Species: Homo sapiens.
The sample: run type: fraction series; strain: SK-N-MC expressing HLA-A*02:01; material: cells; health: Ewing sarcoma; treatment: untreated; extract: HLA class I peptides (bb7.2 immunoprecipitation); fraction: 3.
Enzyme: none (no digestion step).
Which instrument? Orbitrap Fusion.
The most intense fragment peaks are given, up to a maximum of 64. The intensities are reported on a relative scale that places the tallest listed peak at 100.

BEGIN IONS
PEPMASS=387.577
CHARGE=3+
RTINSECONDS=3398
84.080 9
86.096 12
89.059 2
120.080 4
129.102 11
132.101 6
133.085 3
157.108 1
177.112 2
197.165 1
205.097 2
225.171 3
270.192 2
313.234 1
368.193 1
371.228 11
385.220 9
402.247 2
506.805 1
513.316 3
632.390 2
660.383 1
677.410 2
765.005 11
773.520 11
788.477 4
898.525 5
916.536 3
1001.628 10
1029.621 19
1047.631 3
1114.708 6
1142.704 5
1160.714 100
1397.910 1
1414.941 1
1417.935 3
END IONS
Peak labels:
| m/z | ion |
|---|---|
| 132.10 | y1 |
| 270.19 | b2 |
| 385.22 | b3 |
| 513.32 | b4 |
| 660.38 | b5 |
| 788.48 | b6 |
| 916.54 | b7 |
| 1029.62 | b8 |
| 368.19 | b3-NH3 |
| 898.53 | b7-H2O |
| 506.81 | b8-NH3++ |
| 632.39 | a5 |
| 1001.63 | a8 |
| 1160.71 | precursor |
| 84.08 | imm K-NH3 |
| 86.10 | imm L/I |
| 120.08 | imm F |
Putative peptide: RLDKFKQLL (99%)
Modifications: none
Chemical formula: C54H93N15O13
Monoisotopic mass: 1159.7077 Da
Matched intensity: 70%
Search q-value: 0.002
Protein match: TBC1 domain family member 22A (TBC1D22A, Q8WUA7)
Order not fixed by the main ion series: R1-L2